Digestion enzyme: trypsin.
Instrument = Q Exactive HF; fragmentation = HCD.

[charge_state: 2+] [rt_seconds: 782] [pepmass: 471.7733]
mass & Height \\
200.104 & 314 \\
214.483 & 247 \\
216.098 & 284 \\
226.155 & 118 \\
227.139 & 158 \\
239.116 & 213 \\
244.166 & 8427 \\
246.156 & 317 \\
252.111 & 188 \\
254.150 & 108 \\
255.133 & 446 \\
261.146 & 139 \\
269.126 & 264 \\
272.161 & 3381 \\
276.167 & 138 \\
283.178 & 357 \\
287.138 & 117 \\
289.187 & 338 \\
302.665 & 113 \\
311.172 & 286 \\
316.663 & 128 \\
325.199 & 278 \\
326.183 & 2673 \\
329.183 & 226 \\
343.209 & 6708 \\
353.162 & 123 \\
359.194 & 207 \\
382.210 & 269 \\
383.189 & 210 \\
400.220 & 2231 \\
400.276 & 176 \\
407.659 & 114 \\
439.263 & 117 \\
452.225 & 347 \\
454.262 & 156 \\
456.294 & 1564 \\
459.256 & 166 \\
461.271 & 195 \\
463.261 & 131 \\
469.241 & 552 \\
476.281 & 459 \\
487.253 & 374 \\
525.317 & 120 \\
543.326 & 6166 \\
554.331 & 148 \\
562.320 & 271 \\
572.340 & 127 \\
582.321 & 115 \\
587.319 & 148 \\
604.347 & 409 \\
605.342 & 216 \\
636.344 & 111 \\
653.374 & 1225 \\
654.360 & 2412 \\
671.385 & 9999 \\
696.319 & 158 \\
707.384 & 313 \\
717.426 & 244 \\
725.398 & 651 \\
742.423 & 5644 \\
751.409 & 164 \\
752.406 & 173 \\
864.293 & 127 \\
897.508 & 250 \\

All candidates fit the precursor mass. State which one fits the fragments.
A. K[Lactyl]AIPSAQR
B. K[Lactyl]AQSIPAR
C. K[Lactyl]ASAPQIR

It's B: K[Lactyl]AQSIPAR. b and y ions matched to peaks: 3 for A, 9 for B and 4 for C.

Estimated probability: 90%
Annotation: 200.104 internal AQ, 216.098 internal QS, 244.166 a2, 246.156 y2, 254.150 b2-H2O, 255.133 b2-NH3, 269.126 internal AQS-H2O, 272.161 b2, 287.138 internal AQS, 311.172 internal QSI-H2O, 325.199 y3-H2O, 326.183 y3-NH3, 329.183 internal QSI, 343.209 y3, 382.210 b3-H2O, 383.189 b3-NH3, 400.220 b3, 439.263 y4-NH3, 456.294 y4, 459.256 a4, 463.261 parent-NH3^2+, 469.241 b4-H2O, 487.253 b4, 525.317 y5-H2O, 543.326 y5, 582.321 b5-H2O, 653.374 y6-H2O, 654.360 y6-NH3, 671.385 y6, 725.398 y7-NH3, 742.423 y7